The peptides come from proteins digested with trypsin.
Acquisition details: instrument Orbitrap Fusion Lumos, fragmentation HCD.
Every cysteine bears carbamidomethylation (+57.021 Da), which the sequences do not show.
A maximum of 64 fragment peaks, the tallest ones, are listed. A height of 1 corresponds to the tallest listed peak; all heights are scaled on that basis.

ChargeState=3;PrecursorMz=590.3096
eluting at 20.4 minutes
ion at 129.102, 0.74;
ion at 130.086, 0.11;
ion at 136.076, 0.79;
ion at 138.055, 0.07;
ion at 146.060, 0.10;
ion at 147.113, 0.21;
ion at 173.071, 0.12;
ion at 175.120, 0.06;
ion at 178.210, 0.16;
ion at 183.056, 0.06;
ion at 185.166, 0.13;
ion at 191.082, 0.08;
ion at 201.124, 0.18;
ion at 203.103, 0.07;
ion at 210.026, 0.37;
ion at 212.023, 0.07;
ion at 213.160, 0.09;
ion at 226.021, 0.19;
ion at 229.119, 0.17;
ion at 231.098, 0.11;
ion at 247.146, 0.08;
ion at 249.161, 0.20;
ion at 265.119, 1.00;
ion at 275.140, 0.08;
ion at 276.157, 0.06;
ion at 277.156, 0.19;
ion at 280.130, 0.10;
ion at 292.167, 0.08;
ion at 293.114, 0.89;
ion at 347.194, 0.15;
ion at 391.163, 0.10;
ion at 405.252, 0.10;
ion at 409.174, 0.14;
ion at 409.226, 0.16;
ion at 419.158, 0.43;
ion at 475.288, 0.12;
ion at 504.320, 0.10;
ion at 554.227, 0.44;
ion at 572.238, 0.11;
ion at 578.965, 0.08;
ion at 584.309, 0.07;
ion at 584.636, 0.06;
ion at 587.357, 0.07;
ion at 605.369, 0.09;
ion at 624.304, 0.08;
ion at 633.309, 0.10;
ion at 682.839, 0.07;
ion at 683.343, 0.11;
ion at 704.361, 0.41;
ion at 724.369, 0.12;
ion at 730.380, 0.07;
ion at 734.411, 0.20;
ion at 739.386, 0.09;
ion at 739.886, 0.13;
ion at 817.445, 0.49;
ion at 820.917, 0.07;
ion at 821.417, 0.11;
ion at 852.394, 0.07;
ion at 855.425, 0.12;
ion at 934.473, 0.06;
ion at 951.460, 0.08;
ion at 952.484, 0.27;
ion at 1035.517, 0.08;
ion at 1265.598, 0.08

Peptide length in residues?
Length: 14 residues.

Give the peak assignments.
147.113	y1 +K
276.157	y2 +E
347.194	y3 +A
475.288	y4 +K
704.361	y6 +ND
817.445	y7 +L
409.226	y7(2+)
1035.517	y8 +W[Dioxidation]
1265.598	y10 +TE
633.309	y10(2+)
682.839	y11(2+) +V
739.386	y12(2+) +L
820.917	y13(2+) +Y
292.167	b2 +KY
405.252	b3 +L
504.320	b4 +V
605.369	b5 +T
734.411	b6 +E
952.484	b7 +W[Dioxidation]
129.102	y1-H2O
130.086	y1-NH3
624.304	y10-H2O(2+)
730.380	y12-H2O(2+)
275.140	b2-NH3
587.357	b5-H2O
934.473	b7-H2O
584.309	parent-H2O(3+)
584.636	parent-NH3(3+)
136.076	Imm-Y
739.886	y12(2+) isotope
821.417	y13(2+) isotope

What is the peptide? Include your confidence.
KYLVTEW[Dioxidation]LNDKAEK
Confidence: fairly high
Lower-ranked matches: none